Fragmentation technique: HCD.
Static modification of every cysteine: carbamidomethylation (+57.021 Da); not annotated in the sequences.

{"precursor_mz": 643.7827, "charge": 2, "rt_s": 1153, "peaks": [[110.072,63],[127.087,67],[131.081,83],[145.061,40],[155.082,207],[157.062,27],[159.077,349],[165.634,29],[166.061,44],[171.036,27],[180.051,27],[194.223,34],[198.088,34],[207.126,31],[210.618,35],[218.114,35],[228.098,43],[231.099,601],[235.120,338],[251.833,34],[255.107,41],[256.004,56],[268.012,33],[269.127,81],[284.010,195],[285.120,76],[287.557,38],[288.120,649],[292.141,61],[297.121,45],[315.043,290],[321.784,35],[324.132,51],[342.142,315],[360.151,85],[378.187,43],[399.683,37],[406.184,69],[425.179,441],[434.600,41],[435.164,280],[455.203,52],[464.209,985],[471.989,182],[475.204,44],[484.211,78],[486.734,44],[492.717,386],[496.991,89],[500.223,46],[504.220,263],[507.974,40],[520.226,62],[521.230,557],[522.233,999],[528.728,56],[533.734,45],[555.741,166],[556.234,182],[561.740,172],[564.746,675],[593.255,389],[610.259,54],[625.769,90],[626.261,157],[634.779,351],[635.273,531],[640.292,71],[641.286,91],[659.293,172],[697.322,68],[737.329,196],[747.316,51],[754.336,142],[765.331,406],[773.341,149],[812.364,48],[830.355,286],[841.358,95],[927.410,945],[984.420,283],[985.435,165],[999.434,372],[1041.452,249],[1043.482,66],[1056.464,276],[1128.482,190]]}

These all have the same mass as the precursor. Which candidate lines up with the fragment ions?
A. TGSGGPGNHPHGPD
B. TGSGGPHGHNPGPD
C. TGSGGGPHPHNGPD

Candidate A.

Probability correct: 99%
Matched peaks:
| m/z | ion |
|---|---|
| 231.10 | y2 |
| 288.12 | y3 |
| 425.18 | y4 |
| 522.23 | y5 |
| 659.29 | y6 |
| 773.34 | y7 |
| 830.36 | y8 |
| 927.41 | y9 |
| 464.21 | y9 2+ |
| 984.42 | y10 |
| 492.72 | y10 2+ |
| 1041.45 | y11 |
| 521.23 | y11 2+ |
| 1128.48 | y12 |
| 564.75 | y12 2+ |
| 593.26 | y13 2+ |
| 159.08 | b2 |
| 360.15 | b5 |
| 765.33 | b9 |
| 999.43 | b11 |
| 500.22 | b11 2+ |
| 1056.46 | b12 |
| 528.73 | b12 2+ |
| 504.22 | y5-H2O |
| 641.29 | y6-H2O |
| 455.20 | y9-H2O 2+ |
| 484.21 | y10-NH3 2+ |
| 555.74 | y12-H2O 2+ |
| 556.23 | y12-NH3 2+ |
| 228.10 | b3-H2O |
| 285.12 | b4-H2O |
| 342.14 | b5-H2O |
| 610.26 | b8-H2O |
| 747.32 | b9-H2O |
| 520.23 | b12-NH3 2+ |
| 131.08 | a2 |
| 218.11 | a3 |
| 634.78 | parent-H2O 2+ |
| 635.27 | parent-NH3 2+ |
| 127.09 | internal GP-CO |
| 145.06 | internal GS |
| 155.08 | internal GP |
| 207.13 | internal HP-CO |
| 235.12 | internal HP |
| 269.13 | internal PGN |
| 292.14 | internal PHG |
| 406.18 | internal PGNH |
| 640.29 | internal PGNHPH |
| 110.07 | imm H |